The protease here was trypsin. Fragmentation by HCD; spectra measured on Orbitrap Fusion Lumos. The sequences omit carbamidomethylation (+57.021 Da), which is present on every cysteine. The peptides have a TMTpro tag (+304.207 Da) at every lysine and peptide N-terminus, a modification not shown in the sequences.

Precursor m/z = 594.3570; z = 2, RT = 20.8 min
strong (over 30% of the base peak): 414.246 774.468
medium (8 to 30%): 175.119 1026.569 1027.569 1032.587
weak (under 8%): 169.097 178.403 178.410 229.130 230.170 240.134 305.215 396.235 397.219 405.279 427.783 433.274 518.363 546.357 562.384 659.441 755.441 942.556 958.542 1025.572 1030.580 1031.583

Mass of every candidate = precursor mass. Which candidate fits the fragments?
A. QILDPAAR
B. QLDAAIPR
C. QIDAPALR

It's A: QILDPAAR. Counting the matched b and y ions gives 8 for A, 4 for B and 4 for C.

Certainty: firm
Peak identities:
| m/z | ion |
|---|---|
| 169.097 | int. PA |
| 175.119 | y1 |
| 229.130 | y2-NH3 |
| 240.134 | int. PAA |
| 305.215 | whole tag |
| 396.235 | y4-H2O |
| 397.219 | y4-NH3 |
| 405.279 | a1 |
| 414.246 | y4 |
| 433.274 | b1 |
| 518.363 | a2 |
| 546.357 | b2 |
| 659.441 | b3 |
| 755.441 | y7 |
| 774.468 | b4 |
| 942.556 | b6 |